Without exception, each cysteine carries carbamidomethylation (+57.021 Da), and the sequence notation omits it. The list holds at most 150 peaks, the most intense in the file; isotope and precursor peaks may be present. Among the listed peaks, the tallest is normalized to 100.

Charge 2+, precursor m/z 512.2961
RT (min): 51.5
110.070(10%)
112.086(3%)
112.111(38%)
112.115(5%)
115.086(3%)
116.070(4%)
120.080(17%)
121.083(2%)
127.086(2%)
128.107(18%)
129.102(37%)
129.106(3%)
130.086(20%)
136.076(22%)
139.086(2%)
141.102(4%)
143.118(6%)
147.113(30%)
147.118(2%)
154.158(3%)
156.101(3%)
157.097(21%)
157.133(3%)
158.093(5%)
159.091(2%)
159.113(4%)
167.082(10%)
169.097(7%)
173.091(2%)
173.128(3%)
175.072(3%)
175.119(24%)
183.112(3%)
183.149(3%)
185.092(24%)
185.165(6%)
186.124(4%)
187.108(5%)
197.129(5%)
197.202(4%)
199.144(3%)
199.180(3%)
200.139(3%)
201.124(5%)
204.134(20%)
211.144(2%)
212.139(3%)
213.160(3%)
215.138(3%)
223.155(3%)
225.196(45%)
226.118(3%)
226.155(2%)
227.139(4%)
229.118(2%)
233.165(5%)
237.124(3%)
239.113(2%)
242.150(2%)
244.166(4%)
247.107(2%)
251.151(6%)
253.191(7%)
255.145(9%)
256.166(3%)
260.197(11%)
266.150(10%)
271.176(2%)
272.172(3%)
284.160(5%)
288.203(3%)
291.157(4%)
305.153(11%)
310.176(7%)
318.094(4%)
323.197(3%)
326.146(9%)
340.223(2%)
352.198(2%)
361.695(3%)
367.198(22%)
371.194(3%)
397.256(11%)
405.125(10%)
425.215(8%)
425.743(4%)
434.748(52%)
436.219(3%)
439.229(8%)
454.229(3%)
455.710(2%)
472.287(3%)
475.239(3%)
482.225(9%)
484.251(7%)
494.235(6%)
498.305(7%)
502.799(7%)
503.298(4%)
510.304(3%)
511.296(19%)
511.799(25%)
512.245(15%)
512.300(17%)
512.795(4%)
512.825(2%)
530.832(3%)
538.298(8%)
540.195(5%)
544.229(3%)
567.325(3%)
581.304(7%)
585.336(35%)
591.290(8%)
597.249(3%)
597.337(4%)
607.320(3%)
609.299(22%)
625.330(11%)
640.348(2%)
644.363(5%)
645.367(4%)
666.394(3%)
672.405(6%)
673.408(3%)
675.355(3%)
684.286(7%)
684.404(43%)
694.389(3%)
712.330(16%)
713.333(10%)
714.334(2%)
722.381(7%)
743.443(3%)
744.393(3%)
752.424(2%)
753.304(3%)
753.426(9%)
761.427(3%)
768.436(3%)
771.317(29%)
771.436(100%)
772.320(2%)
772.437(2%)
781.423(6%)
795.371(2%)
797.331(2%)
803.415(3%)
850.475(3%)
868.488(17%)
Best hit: (ac)-IPSVSTHIK (confidence 99%)
Modifications: acetylation on the N-terminus | Molecular formula: C46H78N12O14 | Monoisotopic mass: 1022.5760 Da | Matched intensity: 38% | Protein match: Neurofilament heavy polypeptide (NEFH, P12036) | Position in protein: 429-437 | Measured neutral mass: 1022.578 Da
Identified fragments:
* 110.070 = H immonium
* 128.107 = a1
* 129.102 = y1-18
* 130.086 = y1-17
* 147.113 = y1
* 156.101 = b1
* 260.197 = y2
* 266.150 = int. PSV-18
* 284.160 = int. PSV
* 326.146 = int. STH
* 352.198 = int. THI
* 371.194 = int. PSVS
* 397.256 = y3
* 425.215 = int. VSTH
* 425.743 = y8-18(2+)
* 434.748 = y8(2+)
* 439.229 = int. STHI
* 498.305 = y4
* 567.325 = y5-18
* 585.336 = y5
* 609.299 = int. PSVSTH
* 666.394 = y6-18
* 684.404 = y6
* 753.426 = y7-18
* 771.436 = y7
* 772.437 = y7 M+1
* 850.475 = y8-18
* 868.488 = y8

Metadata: Taxonomy: Homo sapiens. Proteins were subjected to digestion with trypsin. Spectra were acquired by HCD fragmentation.